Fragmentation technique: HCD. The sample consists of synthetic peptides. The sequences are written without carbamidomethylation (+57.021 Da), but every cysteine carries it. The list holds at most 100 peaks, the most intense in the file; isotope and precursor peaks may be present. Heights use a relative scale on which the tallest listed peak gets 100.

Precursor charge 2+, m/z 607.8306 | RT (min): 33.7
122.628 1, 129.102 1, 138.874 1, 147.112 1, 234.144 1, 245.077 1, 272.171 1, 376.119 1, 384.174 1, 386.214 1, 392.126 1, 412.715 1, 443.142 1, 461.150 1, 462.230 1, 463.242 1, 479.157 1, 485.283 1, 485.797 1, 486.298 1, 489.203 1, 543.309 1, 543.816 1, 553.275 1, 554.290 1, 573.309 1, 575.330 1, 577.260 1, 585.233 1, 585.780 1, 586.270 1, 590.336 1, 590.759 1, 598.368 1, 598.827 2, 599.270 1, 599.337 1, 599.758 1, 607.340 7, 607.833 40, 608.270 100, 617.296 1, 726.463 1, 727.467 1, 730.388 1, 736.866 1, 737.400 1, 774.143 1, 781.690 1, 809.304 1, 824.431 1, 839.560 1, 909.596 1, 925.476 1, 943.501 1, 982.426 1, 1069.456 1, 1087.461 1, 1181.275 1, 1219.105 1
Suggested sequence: EDMLKIVNPR, 99%
Mods: none
Monoisotopic mass: 1213.6489 Da
Precursor mass error: -1.8 ppm
Matched intensity: 28%
Neutral mass: 1213.647 Da
Order taken from the database: P9-R10
Peak labels:
b2 245.077
y2 272.171
b3 376.119
y3 386.214
b8-H2O^2 463.242
y4 485.283
y8^2 485.797
y8^2 iso1 486.298
b4 489.203
y9^2 543.309
y9^2 iso1 543.816
y5 598.368
prec-H2O^2 598.827
prec^2 607.833
b5 617.296
y6 726.463
y6 iso1 727.467
b6 730.388
b8-H2O 925.476
b8 943.501